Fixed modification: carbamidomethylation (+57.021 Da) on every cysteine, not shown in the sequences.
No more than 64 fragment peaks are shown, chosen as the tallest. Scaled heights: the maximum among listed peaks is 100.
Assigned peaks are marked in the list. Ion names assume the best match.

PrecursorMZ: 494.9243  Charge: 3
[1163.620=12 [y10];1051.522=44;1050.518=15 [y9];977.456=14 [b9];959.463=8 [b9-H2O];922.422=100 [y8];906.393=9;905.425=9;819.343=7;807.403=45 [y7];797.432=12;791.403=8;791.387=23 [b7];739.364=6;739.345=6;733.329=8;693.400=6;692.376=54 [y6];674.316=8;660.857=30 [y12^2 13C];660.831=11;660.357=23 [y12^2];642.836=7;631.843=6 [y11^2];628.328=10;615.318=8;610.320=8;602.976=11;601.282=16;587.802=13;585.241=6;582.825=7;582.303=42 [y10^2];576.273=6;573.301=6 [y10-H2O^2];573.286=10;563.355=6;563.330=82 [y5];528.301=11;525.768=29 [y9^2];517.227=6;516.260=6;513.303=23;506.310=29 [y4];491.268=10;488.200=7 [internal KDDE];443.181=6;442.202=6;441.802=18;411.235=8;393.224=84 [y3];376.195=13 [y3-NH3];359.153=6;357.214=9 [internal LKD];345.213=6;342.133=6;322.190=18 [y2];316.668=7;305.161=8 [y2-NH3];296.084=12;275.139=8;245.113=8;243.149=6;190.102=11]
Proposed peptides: {"YGVLKDDEGIAFR": "99%"}
Modifications: none | Formula: C67H103N17O21 | Calculated mass: 1481.7514 Da | Backbone bonds with an ion: 11 of 12 | Residues the ladder does not order: F12-R13

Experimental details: In terms of species, the sample is from Adineta vaga. The protein sample was treated with trypsin for digestion. Instrument of acquisition: timsTOF Pro.